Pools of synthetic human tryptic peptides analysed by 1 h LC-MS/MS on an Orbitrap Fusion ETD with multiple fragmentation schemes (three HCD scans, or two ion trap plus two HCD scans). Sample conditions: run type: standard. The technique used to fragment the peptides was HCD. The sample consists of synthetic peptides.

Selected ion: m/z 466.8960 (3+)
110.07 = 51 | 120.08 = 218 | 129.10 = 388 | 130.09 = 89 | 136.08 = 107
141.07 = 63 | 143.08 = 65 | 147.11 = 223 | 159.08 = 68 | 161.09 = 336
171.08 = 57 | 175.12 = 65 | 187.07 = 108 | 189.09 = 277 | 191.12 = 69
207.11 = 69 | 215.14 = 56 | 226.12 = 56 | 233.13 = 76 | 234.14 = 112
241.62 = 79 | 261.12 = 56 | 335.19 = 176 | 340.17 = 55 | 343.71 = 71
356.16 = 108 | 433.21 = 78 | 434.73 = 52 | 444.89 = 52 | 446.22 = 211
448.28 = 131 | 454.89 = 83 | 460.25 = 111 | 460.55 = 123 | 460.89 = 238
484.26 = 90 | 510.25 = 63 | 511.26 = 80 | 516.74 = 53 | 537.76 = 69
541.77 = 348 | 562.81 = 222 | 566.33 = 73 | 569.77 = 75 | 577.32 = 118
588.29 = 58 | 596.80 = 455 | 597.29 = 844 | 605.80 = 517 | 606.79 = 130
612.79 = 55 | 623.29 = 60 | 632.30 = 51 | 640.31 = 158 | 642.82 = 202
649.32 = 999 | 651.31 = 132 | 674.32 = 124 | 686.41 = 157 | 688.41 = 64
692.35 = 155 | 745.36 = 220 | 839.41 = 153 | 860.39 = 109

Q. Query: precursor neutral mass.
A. 1397.666 Da, found by subtracting 1.00728 from the m/z and multiplying the difference by 3.

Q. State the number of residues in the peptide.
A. The peptide is 12 residues long.

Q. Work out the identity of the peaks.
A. imm(F) = 120.08; y1-H2O = 129.10; y1-NH3 = 130.09; y1 = 147.11; a2 = 161.09; b2-H2O = 171.08; b2 = 189.09; internal IT = 215.14; y2 = 234.14; y3 = 335.19; y11³⁺ = 433.21; y4 = 448.28; y8²⁺ = 484.26; y9²⁺ = 541.77; y5 = 577.32; y10-H2O²⁺ = 596.80; y10-NH3²⁺ = 597.29; y10²⁺ = 605.80; y11-H2O²⁺ = 640.31; y11²⁺ = 649.32; y6 = 692.35; y7 = 839.41

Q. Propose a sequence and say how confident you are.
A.
1. TSQDKFDEITSK	very high, 99%